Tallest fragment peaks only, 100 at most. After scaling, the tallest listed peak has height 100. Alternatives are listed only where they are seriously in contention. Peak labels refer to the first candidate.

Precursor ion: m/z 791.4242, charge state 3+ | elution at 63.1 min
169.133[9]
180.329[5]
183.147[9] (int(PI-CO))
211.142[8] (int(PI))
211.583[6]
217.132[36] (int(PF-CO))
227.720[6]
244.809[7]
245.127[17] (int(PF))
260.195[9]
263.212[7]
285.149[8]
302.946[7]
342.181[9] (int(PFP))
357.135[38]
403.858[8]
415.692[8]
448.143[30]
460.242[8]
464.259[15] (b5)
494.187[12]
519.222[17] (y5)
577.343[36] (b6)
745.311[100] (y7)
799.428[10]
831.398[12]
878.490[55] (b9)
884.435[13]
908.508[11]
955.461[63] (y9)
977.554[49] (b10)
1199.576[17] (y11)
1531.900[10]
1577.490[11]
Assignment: AVVHGILMGVPVPFPIPEPDGCK
Match probability: 90%
Modifications: none; Calculated monoisotopic mass: 2371.2432 Da; Error: +3.2 ppm; Intensity explained: 65%; Backbone bonds with an ion: 8 of 22; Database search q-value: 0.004; Protein match: NPC intracellular cholesterol transporter 2 (NPC2, P61916); Species: Homo sapiens; Precursor neutral mass: 2371.251 Da; Stretches of unproven order: A1-G5, L7-G9, P11-V12, P13-F14, P15-I16, P17-E18, P19-K23

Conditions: Taxon: Homo sapiens. Sample details: material: urine; time: within 72 hours of birth; extract: MStern Blotting tryptic digest. Proteins were cut into peptides with trypsin. The instrument was Q Exactive, and the fragmentation method was HCD.